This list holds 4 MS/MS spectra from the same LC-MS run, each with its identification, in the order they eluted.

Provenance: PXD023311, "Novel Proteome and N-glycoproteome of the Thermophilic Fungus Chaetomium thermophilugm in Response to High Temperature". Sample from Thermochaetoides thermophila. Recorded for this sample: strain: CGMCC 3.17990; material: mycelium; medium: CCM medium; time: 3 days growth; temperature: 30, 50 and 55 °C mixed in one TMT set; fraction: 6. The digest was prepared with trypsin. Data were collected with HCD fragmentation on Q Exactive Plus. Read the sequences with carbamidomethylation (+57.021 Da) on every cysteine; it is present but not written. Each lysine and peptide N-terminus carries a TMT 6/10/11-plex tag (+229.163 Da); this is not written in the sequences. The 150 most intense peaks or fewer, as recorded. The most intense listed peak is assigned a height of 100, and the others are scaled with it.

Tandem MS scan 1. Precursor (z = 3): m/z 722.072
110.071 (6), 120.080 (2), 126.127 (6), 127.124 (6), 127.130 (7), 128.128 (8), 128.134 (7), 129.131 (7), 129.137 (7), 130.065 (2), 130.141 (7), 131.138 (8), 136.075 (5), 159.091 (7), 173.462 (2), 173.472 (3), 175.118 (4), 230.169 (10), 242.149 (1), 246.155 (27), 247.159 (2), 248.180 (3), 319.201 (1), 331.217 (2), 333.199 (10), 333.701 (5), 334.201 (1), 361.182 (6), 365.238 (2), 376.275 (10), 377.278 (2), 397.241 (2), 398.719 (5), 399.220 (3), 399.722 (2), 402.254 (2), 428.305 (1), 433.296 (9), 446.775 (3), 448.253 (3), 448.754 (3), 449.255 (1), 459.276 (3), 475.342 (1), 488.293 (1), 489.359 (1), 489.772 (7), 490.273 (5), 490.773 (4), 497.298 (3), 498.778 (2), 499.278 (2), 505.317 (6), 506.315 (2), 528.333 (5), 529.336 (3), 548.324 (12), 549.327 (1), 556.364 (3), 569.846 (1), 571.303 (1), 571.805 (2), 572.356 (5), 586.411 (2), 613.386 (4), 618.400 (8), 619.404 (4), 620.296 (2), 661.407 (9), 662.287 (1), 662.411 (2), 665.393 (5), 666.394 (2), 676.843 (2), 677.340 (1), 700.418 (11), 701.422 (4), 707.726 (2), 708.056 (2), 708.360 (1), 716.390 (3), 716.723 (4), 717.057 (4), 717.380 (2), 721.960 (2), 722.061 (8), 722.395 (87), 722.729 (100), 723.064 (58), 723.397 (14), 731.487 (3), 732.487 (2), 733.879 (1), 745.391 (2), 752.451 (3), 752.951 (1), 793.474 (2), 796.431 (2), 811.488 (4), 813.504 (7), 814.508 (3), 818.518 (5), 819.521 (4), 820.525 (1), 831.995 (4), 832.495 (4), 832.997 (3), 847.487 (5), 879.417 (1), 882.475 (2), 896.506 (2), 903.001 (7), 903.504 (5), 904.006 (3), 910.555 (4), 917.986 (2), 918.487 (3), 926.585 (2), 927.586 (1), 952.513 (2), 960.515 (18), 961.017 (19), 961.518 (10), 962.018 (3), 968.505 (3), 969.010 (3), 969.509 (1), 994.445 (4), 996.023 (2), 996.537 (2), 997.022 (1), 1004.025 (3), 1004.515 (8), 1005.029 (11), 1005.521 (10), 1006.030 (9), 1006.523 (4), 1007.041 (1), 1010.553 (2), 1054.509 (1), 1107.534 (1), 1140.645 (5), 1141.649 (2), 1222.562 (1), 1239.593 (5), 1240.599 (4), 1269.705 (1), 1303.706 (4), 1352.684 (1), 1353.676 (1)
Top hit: AVQHMVTYWSILEK as its M+1 isotope (confidence 99%)
Mods: only the fixed ones
Taxon: Chaetomium thermophilum
Residues the ladder does not order: A1-V2, Y8-W9
Interpreted peaks: 110.071 immonium H, 126.127 reporter, 127.124 reporter, 127.130 reporter, 128.128 reporter, 128.134 reporter, 129.131 reporter, 129.137 reporter, 130.141 reporter, 131.138 reporter, 136.075 immonium Y, 159.091 immonium W, 230.169 tag ion, 333.199 b4²⁺, 333.701 b4²⁺+i, 334.201 b4²⁺+2i, 376.275 y1, 377.278 y1+i, 398.719 b5²⁺, 399.220 b5²⁺+i, 399.722 b5²⁺+2i, 448.253 b6²⁺, 448.754 b6²⁺+i, 449.255 b6²⁺+2i, 488.293 y2-NH3, 489.772 b7-H2O²⁺, 490.273 b7-H2O²⁺+i, 490.773 b7-H2O²⁺+2i, 498.778 b7²⁺, 499.278 b7²⁺+i, 505.317 y2, 528.333 b3, 529.336 b3+i, 571.303 b8-H2O²⁺, 571.805 b8-H2O²⁺+i, 618.400 y3, 619.404 y3+i, 665.393 b4, 666.394 b4+i, 731.487 y4, 732.487 y4+i, 796.431 b5, 818.518 y5, 819.521 y5+i, 820.525 y5+2i, 882.475 y12²⁺

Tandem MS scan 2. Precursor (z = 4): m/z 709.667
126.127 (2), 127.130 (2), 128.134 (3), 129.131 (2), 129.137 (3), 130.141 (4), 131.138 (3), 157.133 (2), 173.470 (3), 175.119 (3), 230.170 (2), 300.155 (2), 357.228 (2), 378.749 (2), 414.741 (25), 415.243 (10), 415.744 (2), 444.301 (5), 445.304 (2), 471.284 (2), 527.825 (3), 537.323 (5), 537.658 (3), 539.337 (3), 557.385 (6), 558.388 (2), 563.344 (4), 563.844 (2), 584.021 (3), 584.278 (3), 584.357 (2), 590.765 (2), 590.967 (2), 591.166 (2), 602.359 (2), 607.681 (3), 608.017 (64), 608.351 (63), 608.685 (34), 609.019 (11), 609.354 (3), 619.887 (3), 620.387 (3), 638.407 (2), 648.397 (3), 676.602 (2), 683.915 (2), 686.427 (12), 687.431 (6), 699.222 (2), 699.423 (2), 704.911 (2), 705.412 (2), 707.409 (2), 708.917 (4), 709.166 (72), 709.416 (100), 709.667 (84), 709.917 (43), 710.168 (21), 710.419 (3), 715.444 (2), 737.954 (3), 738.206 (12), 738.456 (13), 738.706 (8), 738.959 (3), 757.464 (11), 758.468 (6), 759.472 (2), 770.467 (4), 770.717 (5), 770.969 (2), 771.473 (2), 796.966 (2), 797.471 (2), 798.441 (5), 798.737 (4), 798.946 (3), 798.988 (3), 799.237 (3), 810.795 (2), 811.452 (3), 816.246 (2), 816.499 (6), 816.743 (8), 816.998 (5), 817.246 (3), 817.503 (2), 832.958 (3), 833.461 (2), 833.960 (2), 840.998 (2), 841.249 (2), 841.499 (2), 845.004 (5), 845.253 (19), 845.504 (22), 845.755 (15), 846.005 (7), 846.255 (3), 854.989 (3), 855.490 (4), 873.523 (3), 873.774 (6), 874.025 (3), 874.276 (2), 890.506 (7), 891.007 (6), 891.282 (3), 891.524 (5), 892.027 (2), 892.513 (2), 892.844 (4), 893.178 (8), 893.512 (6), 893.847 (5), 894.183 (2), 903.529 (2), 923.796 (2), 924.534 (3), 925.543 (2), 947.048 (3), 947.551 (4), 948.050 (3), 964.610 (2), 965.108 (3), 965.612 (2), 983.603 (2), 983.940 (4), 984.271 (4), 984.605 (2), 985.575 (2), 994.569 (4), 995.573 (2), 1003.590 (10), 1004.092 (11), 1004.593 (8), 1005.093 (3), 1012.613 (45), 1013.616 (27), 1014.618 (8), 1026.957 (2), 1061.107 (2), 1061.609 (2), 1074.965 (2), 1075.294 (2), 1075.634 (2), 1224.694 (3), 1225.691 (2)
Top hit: VLRDDILALGASRPDPTVISQVIR as its M+2 isotope (confidence 99%)
Mods: only the fixed ones
Taxon: Chaetomium thermophilum
Residues the ladder does not order: V1-D4, S12-R13, P14-D15, P16-V18, S20-I23
Interpreted peaks: 126.127 reporter, 127.130 reporter, 128.134 reporter, 129.131 reporter, 129.137 reporter, 130.141 reporter, 131.138 reporter, 175.119 y1, 230.170 tag ion, 357.228 b4²⁺, 414.741 b5²⁺, 415.243 b5²⁺+i, 415.744 b5²⁺+2i, 471.284 b6²⁺, 527.825 b7²⁺, 537.323 b13³⁺, 537.658 b13³⁺+i, 563.344 b8²⁺, 563.844 b8²⁺+i, 602.359 y5, 608.017 b15³⁺, 608.351 b15³⁺+i, 608.685 b15³⁺+2i, 609.019 b15³⁺+3i, 619.887 b9²⁺, 620.387 b9²⁺+i, 648.397 b10²⁺, 683.915 b11²⁺, 704.911 precursor-NH3⁴⁺, 709.166 precursor⁴⁺, 709.416 precursor⁴⁺+i, 709.667 precursor⁴⁺+2i, 709.917 precursor⁴⁺+3i, 715.444 y6, 796.966 b13-NH3²⁺, 797.471 b13-NH3²⁺+i, 798.441 y15²⁺, 798.946 y15²⁺+i, 811.452 b5-NH3, 845.004 b14-H2O²⁺, 845.504 b14-H2O²⁺+i, 846.005 b14-H2O²⁺+2i, 854.989 y16²⁺, 855.490 y16²⁺+i, 890.506 y17²⁺, 891.007 y17²⁺+i, 924.534 b6-NH3, 925.543 b6-NH3+i, 947.048 y18²⁺, 947.551 y18²⁺+i, 948.050 y18²⁺+2i, 1003.590 y19²⁺, 1004.092 y19²⁺+i, 1004.593 y19²⁺+2i, 1005.093 y19²⁺+3i, 1012.613 y9, 1013.616 y9+i, 1014.618 y9+2i, 1061.107 y20²⁺, 1061.609 y20²⁺+i, 1224.694 y11, 1225.691 y11+i

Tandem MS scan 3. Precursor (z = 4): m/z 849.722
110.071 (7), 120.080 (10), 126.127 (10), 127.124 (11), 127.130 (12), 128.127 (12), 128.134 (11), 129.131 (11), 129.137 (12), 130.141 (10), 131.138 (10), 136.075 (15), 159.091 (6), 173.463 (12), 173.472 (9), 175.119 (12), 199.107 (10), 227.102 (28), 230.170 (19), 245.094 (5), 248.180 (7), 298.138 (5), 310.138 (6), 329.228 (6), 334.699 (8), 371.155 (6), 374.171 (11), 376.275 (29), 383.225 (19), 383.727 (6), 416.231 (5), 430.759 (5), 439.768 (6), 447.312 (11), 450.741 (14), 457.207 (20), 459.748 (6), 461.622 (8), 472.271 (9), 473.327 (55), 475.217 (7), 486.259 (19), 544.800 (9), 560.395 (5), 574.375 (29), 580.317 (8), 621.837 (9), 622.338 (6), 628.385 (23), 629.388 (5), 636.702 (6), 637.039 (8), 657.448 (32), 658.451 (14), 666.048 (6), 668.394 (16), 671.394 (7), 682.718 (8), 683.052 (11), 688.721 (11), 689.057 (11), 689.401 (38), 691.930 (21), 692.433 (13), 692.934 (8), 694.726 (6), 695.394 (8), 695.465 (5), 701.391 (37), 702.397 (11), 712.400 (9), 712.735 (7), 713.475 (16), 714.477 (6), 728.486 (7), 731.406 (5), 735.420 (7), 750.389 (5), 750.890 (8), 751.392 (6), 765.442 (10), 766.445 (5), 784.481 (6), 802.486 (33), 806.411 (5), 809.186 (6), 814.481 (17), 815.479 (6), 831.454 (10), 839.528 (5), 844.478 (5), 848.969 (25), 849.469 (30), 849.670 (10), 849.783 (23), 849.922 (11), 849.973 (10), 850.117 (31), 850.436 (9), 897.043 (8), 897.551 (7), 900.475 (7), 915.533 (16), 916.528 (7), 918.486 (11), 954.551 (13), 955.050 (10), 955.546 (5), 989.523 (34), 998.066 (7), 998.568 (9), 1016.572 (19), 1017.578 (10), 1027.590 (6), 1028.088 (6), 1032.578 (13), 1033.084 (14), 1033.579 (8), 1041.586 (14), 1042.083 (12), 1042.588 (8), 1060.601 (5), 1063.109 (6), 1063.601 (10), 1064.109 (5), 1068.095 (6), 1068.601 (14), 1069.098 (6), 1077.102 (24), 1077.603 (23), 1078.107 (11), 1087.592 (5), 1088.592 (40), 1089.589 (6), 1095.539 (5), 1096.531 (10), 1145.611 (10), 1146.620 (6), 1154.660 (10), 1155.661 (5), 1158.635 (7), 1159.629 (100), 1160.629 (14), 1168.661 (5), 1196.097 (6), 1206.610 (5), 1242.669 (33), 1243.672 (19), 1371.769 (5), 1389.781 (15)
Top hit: GLLDHIFKPVVDDSSAPETTLGQVLER as its M+1 isotope (confidence 99%)
Mods: only the fixed ones
Taxon: Chaetomium thermophilum
Residues the ladder does not order: G1-D4, F7-K8, P9-V11, G22-E26
Interpreted peaks: 110.071 immonium H, 120.080 immonium F, 126.127 reporter, 127.124 reporter, 127.130 reporter, 128.127 reporter, 128.134 reporter, 129.131 reporter, 129.137 reporter, 130.141 reporter, 131.138 reporter, 175.119 y1, 230.170 tag ion, 298.138 APE internal, 383.225 b5²⁺, 383.727 b5²⁺+i, 430.759 b6-H2O²⁺, 439.768 b6²⁺, 461.622 b8³⁺, 621.837 y11²⁺, 622.338 y11²⁺+i, 628.385 b4, 629.388 b4+i, 636.702 b13³⁺, 637.039 b13³⁺+i, 691.930 b8²⁺, 692.433 b8²⁺+i, 692.934 b8²⁺+2i, 694.726 b15³⁺, 701.391 y6, 702.397 y6+i, 765.442 b5, 766.445 b5+i, 814.481 y7, 815.479 y7+i, 839.528 b11²⁺, 849.469 precursor⁴⁺, 897.043 b12²⁺, 897.551 b12²⁺+i, 915.533 y8, 916.528 y8+i, 954.551 b13²⁺, 955.050 b13²⁺+i, 955.546 b13²⁺+2i, 998.066 b14²⁺, 998.568 b14²⁺+i, 1016.572 y9, 1017.578 y9+i, 1032.578 b15-H2O²⁺, 1033.084 b15-H2O²⁺+i, 1033.579 b15-H2O²⁺+2i, 1041.586 b15²⁺, 1042.083 b15²⁺+i, 1042.588 b15²⁺+2i, 1068.095 b16-H2O²⁺, 1068.601 b16-NH3²⁺, 1069.098 b16-NH3²⁺+i, 1077.102 b16²⁺, 1077.603 b16²⁺+i, 1078.107 b16²⁺+2i, 1145.611 y10, 1146.620 y10+i, 1242.669 y11, 1243.672 y11+i

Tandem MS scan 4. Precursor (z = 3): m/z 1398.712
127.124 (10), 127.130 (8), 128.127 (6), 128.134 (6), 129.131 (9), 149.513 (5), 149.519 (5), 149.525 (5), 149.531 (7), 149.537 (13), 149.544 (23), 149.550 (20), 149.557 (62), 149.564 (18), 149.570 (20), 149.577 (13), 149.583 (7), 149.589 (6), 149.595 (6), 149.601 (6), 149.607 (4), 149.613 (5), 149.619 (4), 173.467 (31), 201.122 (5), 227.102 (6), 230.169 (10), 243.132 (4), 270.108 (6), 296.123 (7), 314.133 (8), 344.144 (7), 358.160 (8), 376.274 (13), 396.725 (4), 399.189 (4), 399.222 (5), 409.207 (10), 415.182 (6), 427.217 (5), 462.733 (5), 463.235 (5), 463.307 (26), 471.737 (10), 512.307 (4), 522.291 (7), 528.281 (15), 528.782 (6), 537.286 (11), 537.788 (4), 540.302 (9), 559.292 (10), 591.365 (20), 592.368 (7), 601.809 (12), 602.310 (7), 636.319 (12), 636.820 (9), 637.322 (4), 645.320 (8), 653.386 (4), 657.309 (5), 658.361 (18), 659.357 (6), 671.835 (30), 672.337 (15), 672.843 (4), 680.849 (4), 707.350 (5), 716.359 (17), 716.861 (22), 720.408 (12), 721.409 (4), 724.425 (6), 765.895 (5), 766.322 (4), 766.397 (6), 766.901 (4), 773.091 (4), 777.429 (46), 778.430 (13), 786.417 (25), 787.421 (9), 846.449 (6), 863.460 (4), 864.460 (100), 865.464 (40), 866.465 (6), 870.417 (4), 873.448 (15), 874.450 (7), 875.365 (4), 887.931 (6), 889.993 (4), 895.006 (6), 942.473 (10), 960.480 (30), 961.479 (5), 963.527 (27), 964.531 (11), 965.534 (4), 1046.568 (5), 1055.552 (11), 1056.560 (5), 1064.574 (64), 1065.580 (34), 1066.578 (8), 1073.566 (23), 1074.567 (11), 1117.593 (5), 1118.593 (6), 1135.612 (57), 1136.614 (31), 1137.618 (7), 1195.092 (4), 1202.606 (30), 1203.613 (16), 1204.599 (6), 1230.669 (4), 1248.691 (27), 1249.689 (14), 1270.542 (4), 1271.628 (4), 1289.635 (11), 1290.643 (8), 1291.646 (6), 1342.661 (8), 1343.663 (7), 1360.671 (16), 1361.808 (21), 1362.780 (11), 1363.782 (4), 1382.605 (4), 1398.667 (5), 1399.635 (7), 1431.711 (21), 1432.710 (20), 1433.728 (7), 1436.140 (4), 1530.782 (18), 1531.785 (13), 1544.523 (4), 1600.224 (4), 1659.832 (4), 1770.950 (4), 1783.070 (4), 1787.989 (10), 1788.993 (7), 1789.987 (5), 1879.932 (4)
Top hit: AEEVQSSIESAAVEDLEASETPESILLATVSGEQSK as its M+2 isotope (confidence 99%)
Mods: only the fixed ones
Taxon: Chaetomium thermophilum
Residues the ladder does not order: A1-E3, D15-T21, P22-L26
Interpreted peaks: 127.124 reporter, 127.130 reporter, 128.127 reporter, 128.134 reporter, 129.131 reporter, 201.122 SI internal, 227.102 PE internal, 230.169 tag ion, 243.132 IE internal, 296.123 PES-H2O internal, 314.133 PES internal, 344.144 VED internal, 358.160 EEV internal, 376.274 y1, 415.182 AVED internal, 427.217 PESI internal, 463.307 y2, 540.302 PESIL internal, 559.292 b3, 591.365 y3, 592.368 y3+i, 653.386 PESILL internal, 658.361 b4, 720.408 y4, 721.409 y4+i, 777.429 y5, 778.430 y5+i, 786.417 b5, 787.421 b5+i, 846.449 y6-H2O, 864.460 y6, 865.464 y6+i, 866.465 y6+2i, 873.448 b6, 874.450 b6+i, 942.473 b7-H2O, 960.480 b7, 961.479 b7+i, 963.527 y7, 964.531 y7+i, 965.534 y7+2i, 1046.568 y8-H2O, 1055.552 b8-H2O, 1056.560 b8-H2O+i, 1064.574 y8, 1065.580 y8+i, 1066.578 y8+2i, 1073.566 b8, 1074.567 b8+i, 1117.593 y9-H2O, 1118.593 y9-NH3, 1135.612 y9, 1136.614 y9+i, 1137.618 y9+2i, 1202.606 b9, 1203.613 b9+i, 1248.691 y10, 1249.689 y10+i, 1271.628 b10-H2O, 1289.635 b10, 1290.643 b10+i, 1291.646 b10+2i, 1342.661 b11-H2O, 1343.663 b11-H2O+i, 1360.671 b11, 1431.711 b12, 1432.710 b12+i, 1530.782 b13, 1531.785 b13+i, 1659.832 b14, 1770.950 y15-NH3, 1787.989 y15, 1788.993 y15+i, 1789.987 y15+2i